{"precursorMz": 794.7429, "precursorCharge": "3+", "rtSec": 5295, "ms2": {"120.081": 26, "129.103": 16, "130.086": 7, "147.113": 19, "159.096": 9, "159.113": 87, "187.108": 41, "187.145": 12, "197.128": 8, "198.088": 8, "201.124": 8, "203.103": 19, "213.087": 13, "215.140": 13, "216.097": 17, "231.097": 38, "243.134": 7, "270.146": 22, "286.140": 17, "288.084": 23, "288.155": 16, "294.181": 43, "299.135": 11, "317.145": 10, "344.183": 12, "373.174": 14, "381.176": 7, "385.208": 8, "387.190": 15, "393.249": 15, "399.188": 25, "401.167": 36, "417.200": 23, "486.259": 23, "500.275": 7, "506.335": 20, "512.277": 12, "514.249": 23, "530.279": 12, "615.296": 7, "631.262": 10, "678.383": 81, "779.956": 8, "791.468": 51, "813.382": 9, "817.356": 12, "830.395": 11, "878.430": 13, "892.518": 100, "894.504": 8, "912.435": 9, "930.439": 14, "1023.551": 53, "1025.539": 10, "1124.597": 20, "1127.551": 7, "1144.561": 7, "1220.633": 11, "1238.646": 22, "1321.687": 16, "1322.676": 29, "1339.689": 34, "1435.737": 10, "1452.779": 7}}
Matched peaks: 120.08 immonium F | 129.10 y1-H2O | 130.09 y1-NH3 | 147.11 y1 | 159.11 a2 | 187.11 b2 | 187.15 IT-CO internal | 197.13 y3^2+ | 198.09 TN-H2O internal | 201.12 VT internal | 203.10 TE-CO internal | 213.09 TE-H2O internal | 215.14 IT internal | 216.10 TN internal | 231.10 TE internal | 243.13 EL internal | 270.15 b3-H2O | 286.14 LN(deam)G internal | 288.08 N(deam)GD internal | 288.16 b3 | 294.18 y2 | 299.14 TNT-H2O internal | 317.15 TNT internal | 344.18 TEL internal | 385.21 GDIV internal | 387.19 TLGD internal | 393.25 y3 | 399.19 b4-H2O | 401.17 LN(deam)GD internal | 417.20 b4 | 506.34 y4 | 512.28 y9^2+ | 530.28 b5 | 678.38 y6 | 791.47 y7 | 817.36 b8 | 892.52 y8 | 912.44 b9-H2O | 930.44 b9 | 1023.55 y9 | 1124.60 y10 | 1127.55 b11-NH3 | 1144.56 b11 | 1220.63 y11-H2O | 1238.65 y11 | 1321.69 y12-H2O | 1322.68 y12-NH3 | 1339.69 y12 | 1435.74 y13-NH3 | 1452.78 y13
Peptide candidates:
1) SVTELN(deam)GDIITNTMTLGDIVFK 95%
Elemental formula: C104H172N24O37S
Error: +1.4 ppm
Explained intensity: 88%
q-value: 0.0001
Observed mass: 2381.207 Da

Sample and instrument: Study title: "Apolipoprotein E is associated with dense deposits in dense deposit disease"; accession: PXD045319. Taxon: Homo sapiens. Sample details: material: laser-microdissected glomeruli (FFPE kidney biopsy). The digestion used trypsin.